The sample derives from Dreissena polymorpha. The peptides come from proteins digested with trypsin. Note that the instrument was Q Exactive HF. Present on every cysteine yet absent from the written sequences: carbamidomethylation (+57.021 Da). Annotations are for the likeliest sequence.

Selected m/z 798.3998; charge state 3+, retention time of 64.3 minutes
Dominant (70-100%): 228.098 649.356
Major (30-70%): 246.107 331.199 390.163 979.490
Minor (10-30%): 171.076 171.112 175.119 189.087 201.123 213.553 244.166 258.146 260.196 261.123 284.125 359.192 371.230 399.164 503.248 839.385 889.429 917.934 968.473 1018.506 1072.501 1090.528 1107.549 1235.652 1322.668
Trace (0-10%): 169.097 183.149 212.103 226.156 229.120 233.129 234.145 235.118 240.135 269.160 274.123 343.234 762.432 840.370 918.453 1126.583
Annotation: b2-H2O 171.076, int GI 171.112, b2 189.087, int VT 201.123, int GGP 212.103, b3-H2O 228.098, int PY-CO 233.129, int SGI-H2O 240.135, b3 246.107, int SGI 258.146, y2 260.196, int PY 261.123, int CL 274.123, a4 331.199, b4 359.192, y3-H2O 371.230, int PYE 390.163, int PWD 399.164, int LPYE 503.248, y5 649.356, y6 762.432, y15^2+ 889.429, y16^2+ 917.934, y17^2+ 968.473, y8 979.490, y9-NH3 1090.528, y9 1107.549, y10 1235.652, y11 1322.668
Leading candidate: TSGIVTGGPWDSKQGCLPYEIK
Conf.: 0.99
Runners-up: -
Calculated monoisotopic mass: 2392.1733 Da; Mass error: +1.8 ppm; Matched intensity: 78%; Backbone bonds with an ion: 13 of 21; Protein: Cathepsin B-like cysteine proteinase (DPMN_021154, A0A9D4SAV5); Protein positions: 168-189; Measured neutral mass: 2392.178 Da; Order not shown by the fragments: T1-S2, G8-D11, G15-C16, P18-E20, I21-K22